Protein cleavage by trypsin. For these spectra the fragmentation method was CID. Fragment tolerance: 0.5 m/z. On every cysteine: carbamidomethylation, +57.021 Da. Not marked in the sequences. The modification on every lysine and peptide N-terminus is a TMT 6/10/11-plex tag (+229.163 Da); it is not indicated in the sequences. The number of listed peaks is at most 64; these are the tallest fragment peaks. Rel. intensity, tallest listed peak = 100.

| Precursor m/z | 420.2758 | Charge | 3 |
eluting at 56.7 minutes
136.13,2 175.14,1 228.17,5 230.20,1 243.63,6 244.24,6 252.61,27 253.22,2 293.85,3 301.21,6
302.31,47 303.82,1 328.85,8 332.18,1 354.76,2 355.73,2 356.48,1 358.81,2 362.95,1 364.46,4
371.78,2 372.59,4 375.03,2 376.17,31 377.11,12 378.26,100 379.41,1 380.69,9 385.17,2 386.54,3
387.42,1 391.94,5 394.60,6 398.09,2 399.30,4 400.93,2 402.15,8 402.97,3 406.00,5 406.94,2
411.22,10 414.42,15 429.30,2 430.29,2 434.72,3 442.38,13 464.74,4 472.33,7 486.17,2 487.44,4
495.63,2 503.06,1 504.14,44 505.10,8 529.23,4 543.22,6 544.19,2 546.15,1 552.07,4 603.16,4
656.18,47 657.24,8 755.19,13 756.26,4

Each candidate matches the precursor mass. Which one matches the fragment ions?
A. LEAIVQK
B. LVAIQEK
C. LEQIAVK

Option A, LEAIVQK.

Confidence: fairly confident
Annotation:
y2++ 252.61
y3++ 302.31
y4++ 358.81
y1+ 376.17
b5++ 378.26
p-H2O+++ 414.42
b6++ 442.38
b2+ 472.33
y2+ 504.14
y2+ M+1 505.10
b3+ 543.22
b3+ M+1 544.19
y3+ 603.16
b4+ 656.18
b4+ M+1 657.24
b5+ 755.19
b5+ M+1 756.26